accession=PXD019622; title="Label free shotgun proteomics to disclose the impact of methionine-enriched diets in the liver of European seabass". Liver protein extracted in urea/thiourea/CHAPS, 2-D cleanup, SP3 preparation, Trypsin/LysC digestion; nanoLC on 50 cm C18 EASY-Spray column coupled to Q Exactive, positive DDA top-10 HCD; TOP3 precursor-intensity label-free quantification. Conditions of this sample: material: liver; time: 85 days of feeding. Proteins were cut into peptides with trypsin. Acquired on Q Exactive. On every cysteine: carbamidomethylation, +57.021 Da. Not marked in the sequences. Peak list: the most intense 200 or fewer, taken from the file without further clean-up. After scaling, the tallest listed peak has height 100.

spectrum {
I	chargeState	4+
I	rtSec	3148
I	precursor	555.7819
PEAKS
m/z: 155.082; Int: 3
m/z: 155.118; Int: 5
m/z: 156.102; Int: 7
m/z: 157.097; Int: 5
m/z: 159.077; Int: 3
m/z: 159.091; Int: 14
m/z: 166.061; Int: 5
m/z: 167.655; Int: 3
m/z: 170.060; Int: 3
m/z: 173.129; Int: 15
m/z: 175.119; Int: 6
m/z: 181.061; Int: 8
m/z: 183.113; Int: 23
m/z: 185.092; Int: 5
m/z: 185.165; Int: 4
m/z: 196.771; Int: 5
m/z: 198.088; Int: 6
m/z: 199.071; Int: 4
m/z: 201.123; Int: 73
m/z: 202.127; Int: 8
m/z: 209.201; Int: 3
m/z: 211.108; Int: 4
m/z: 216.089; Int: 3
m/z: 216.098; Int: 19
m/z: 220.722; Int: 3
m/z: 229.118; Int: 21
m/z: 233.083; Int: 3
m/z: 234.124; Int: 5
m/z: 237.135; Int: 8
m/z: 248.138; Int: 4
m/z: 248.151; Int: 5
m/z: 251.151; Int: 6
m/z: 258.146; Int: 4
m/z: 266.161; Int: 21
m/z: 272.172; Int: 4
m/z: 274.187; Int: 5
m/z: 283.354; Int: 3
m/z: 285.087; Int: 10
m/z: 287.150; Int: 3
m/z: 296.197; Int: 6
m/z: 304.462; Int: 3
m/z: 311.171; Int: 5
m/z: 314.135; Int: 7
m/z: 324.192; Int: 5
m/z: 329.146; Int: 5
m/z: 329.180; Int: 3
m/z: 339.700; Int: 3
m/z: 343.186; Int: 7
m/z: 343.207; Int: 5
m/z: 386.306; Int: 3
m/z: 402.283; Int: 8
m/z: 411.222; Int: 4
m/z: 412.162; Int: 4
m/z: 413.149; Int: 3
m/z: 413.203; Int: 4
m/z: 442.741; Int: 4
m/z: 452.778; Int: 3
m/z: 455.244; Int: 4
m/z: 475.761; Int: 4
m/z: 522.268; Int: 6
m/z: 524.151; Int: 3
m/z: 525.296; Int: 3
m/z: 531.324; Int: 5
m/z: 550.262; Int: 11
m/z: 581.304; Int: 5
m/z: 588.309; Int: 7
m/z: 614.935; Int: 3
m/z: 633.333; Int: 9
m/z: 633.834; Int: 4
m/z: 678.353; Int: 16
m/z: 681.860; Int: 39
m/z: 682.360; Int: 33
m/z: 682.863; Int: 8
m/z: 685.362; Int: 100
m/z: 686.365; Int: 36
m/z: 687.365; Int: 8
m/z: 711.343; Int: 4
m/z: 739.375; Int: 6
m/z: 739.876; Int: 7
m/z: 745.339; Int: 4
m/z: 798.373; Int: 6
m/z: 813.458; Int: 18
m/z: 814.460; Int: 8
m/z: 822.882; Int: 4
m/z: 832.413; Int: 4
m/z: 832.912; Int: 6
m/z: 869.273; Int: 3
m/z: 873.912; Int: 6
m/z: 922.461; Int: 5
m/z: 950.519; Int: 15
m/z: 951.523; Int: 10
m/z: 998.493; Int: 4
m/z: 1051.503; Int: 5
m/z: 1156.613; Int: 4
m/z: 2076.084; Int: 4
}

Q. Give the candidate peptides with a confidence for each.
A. EVLSQWDPSEVHKPGSTAPR
Certainty: 99%

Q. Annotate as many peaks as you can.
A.
y7 685.362
a2 201.123
y13++ 681.860
y7 13C 686.365
y13++ 13C 682.360
b2 229.118
int. HK 266.161
int. SQ 216.098
y8 813.458
int. PSEVHK 678.353
y9 950.519
imm(W) 159.091
int. PSEVH 550.262
y9 13C 951.523
y12++ 633.333
y13++ 13C2 682.863
y8 13C 814.460
a2 13C 202.127
int. VH 237.135
y7 13C2 687.365
int. PSE 314.135
y6 588.309
y14++ 13C 739.876
y7++ 343.186
y15++ 13C 832.912
y1 175.119
int. SQ-H2O 198.088
y14++ 739.375
y11-NH3++ 581.304
int. PS 185.092
b3-H2O 324.192
int. LSQ-H2O 311.171
y3 343.207
int. PS-CO 157.097
y12++ 13C 633.834
b4-H2O 411.222
b2-H2O 211.108
y2 272.172
int. PSEV 413.203
y15++ 832.413
y9++ 475.761
y10++ 525.296
int. LSQ 329.180
int. PG 155.082

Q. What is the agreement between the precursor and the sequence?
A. Calculation gives m/z 555.7816, hence an error of +0.6 ppm.